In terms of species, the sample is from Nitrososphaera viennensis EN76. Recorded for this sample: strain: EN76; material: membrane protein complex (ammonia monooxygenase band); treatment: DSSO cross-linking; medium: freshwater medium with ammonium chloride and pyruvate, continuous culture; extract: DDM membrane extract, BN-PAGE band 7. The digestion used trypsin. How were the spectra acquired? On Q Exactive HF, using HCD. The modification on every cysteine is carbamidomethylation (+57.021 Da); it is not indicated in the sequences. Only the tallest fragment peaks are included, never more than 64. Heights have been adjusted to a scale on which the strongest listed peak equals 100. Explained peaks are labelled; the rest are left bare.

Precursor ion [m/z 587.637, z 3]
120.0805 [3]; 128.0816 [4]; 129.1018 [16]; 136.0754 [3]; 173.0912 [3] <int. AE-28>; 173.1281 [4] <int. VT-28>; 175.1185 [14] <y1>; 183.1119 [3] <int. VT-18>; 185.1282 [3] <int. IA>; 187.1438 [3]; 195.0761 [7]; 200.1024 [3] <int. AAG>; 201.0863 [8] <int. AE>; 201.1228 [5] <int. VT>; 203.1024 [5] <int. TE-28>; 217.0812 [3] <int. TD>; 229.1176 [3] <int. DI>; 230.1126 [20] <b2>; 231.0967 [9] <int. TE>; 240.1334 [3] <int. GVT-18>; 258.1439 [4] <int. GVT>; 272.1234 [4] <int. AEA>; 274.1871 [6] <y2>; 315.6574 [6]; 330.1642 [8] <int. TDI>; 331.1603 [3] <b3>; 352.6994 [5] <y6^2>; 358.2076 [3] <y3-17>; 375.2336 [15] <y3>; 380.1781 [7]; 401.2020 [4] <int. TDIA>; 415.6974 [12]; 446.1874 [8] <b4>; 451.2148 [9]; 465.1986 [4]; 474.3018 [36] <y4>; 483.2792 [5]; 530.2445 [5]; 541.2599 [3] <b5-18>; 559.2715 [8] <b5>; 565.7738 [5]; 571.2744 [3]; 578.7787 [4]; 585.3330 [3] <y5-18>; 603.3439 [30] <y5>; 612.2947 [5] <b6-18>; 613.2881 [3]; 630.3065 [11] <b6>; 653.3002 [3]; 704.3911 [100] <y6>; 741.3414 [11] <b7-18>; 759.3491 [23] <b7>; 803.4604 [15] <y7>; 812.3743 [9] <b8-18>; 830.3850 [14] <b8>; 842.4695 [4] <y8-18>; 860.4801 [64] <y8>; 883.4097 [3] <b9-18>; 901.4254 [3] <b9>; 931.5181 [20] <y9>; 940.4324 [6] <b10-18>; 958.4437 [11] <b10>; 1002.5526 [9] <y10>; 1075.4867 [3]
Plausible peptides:
#1 TQTDIAEAAGVTEVTVR	0.99
Calculated monoisotopic mass: 1759.8952 Da; Intensity explained: 84%; Cleavages seen: 15 of 16; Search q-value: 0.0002; Taxon: Nitrososphaera viennensis